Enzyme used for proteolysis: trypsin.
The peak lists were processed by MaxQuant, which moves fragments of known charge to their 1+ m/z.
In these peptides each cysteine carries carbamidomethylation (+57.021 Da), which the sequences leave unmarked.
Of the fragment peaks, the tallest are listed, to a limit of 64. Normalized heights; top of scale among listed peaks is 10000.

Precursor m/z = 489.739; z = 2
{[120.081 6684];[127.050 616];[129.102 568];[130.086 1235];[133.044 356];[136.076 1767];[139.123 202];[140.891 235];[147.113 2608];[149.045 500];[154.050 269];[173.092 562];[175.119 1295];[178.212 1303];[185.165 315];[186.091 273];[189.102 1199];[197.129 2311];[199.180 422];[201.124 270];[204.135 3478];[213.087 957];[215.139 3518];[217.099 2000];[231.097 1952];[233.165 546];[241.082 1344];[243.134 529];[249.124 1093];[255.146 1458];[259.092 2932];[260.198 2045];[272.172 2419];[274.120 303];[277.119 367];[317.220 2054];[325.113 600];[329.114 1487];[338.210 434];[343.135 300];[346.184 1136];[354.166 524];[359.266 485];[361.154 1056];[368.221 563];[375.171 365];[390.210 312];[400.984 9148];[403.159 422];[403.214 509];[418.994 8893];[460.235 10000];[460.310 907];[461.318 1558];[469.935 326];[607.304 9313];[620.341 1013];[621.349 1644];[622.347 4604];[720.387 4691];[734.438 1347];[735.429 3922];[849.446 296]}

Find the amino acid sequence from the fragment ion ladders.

Taking the precursor at m/z 489.739 with its charge of 2+, we get a neutral mass of 977.463 Da.

For the y series, read from the C-terminus and start from water plus a proton (19.018):
y1 175.119: +156.101 = R
y2 272.172: +97.053 = P
y3 403.214: +131.042 = M
y4 460.235: +57.021 = G
y5 607.304: +147.069 = F
y6 720.387: +113.083 = L/I
Last y ion to MH+: 258.08 = possibly E + E

From these steps alone: <gap 258.08>LFGMPR. Any L could be I.

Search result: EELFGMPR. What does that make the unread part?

Gap 258.08 -> EE (258.085)
The whole peptide comes to 977.464 Da, against 977.463 measured.

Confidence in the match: very strong
Peak identities: 175.119 = y1, 272.172 = y2, 403.214 = y3, 460.235 = y4, 607.304 = y5, 720.387 = y6, 259.092 = b2, 255.146 = y2-NH3, 241.082 = b2-H2O, 354.166 = b3-H2O, 231.097 = a2, 120.081 = immonium F